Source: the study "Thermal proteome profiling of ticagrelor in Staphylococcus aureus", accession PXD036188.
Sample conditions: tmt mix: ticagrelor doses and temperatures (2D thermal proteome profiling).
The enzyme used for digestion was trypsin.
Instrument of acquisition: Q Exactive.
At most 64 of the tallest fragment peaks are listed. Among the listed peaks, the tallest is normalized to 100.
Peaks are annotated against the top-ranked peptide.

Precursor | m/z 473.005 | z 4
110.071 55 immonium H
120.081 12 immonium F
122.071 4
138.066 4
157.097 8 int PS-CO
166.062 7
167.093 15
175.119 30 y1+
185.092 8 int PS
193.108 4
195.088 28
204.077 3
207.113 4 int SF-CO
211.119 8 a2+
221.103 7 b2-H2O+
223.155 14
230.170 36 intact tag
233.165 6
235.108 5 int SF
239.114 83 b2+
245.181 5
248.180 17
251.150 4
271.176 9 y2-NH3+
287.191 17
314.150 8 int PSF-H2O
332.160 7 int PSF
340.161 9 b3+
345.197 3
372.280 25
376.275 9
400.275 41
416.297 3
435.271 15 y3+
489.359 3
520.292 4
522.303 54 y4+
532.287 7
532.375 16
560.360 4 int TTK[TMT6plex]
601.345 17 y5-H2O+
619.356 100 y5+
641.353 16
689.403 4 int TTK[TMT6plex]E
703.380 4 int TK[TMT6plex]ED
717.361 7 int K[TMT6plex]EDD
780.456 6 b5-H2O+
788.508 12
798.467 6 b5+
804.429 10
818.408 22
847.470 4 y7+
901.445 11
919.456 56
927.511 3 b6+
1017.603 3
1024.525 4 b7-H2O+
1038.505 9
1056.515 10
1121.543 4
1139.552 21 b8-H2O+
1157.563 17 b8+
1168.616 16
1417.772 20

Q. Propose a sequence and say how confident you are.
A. THTTK[TMT6plex]EDDIPSFIR (secure)

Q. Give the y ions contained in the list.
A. y1, y3, y4, y5 and y7.

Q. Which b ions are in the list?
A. b2, b3, b5, b6 and b8.